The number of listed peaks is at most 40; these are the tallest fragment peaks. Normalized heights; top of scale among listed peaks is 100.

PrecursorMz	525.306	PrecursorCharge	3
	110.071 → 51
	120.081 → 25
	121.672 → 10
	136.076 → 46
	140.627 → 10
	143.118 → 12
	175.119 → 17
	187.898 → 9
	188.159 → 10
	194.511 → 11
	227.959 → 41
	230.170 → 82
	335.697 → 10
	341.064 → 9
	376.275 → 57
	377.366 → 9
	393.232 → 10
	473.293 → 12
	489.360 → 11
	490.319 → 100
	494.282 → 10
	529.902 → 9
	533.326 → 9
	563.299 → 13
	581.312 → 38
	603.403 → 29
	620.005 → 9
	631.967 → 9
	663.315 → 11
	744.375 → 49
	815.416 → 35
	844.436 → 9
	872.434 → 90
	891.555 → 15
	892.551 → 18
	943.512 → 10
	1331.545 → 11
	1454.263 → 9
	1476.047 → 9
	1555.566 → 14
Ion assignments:
| m/z | ion |
|---|---|
| 136.076 | immonium Y |
| 230.170 | intact tag |
| 376.275 | y1 |
| 393.232 | b1 |
| 473.293 | y2-NH3 |
| 490.319 | y2 |
| 494.282 | b2 |
| 563.299 | b3-H2O |
| 581.312 | b3 |
| 603.403 | y3 |
| 744.375 | b4 |
| 815.416 | b5 |
| 844.436 | a6 |
| 872.434 | b6 |
Potential peptides: {"[TMT6plex]-YTSYAGVINK[TMT6plex]": "high"}
Modified residues: a TMT 6/10/11-plex tag on the N-terminus and a TMT 6/10/11-plex tag on K10
Molecular formula: C67[13C]8H118N14[15N]2O20
Theoretical neutral mass: 1572.8917 Da
Cleavages seen: 9 of 9
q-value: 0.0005
Source protein: GH03305p (Phgdh, Q9VKI8)
Taxon: Drosophila melanogaster
Order taken from the database: none

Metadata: Species: Drosophila melanogaster. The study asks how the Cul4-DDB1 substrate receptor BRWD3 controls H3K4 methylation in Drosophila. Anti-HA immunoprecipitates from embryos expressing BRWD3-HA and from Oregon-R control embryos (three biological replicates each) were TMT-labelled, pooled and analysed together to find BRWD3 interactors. The sample was digested using trypsin. How were the spectra acquired? On Orbitrap Fusion, using HCD.